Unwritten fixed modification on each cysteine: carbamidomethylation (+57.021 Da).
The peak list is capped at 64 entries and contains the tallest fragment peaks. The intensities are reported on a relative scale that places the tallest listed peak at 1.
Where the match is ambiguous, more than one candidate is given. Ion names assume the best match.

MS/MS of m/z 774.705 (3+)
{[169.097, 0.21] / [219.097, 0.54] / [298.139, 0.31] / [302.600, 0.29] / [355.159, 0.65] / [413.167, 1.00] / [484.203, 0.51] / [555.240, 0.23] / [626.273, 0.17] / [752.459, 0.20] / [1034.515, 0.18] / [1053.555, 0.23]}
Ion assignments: 219.097 y2+ +AE; 752.459 b7+; 1053.555 b10+ +DDA; 298.139 internal PAE; 355.159 internal DAPA; 413.167 internal PAED; 484.203 internal PAEDA; 555.240 internal PAEDAA
Possible peptides:
1. LSLEPVLDDAPAADAAPAEDAAAE	60%

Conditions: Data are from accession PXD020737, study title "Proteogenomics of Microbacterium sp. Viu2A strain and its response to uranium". This one is from Microbacterium sp. Proteins separated briefly by SDS-PAGE, excised as polyacrylamide bands, trypsin-digested; peptides analysed by nanoLC-MS/MS on a Q Exactive HF with a 180-min gradient. The sample: strain: Viu2A. Digestion: trypsin. Data acquired on Q Exactive HF.